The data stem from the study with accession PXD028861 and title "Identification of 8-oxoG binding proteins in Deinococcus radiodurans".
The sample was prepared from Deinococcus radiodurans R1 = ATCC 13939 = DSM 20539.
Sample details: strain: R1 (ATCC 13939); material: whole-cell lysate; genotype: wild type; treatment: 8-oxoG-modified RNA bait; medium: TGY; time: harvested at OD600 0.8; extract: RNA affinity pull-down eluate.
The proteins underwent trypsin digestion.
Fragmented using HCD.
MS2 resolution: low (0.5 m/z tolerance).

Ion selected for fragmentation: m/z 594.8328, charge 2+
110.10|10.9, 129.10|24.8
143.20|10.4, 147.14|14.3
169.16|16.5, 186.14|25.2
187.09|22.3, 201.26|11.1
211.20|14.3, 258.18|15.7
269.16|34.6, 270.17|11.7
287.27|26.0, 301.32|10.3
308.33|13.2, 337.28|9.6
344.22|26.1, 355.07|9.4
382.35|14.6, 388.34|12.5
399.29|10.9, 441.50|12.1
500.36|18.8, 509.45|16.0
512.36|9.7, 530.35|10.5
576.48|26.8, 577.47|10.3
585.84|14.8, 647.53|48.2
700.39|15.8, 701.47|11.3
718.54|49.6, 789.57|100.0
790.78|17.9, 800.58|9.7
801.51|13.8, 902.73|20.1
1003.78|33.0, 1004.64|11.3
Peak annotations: y1 +K = 147.14 | y6 = 576.48 | y7 +A = 647.53 | y8 +A = 718.54 | y9 +A = 789.57 | y10 +L = 902.73 | y11 +T = 1003.78 | b2 +GQ = 186.14 | b3 +T = 287.27 | b8 = 700.39 | b2-NH3 = 169.16 | b3-H2O = 269.16 | b4-H2O = 382.35 | parent-H2O 2+ = 585.84 | y6 isotope = 577.47 | y11 isotope = 1004.64
Possible identities:
1. GQTLAAASSAALK [0.99]
Mods: none; Formula: C50H89N15O18; Theoretical neutral mass: 1187.6510 Da; Intensity explained: 58%; Bonds covered: 8 of 12; Protein: Large ribosomal subunit protein uL18 (rplR, Q9RSL2); Measured neutral mass: 1187.651 Da; Order not fixed by the main ion series: G1-Q2, S9-L12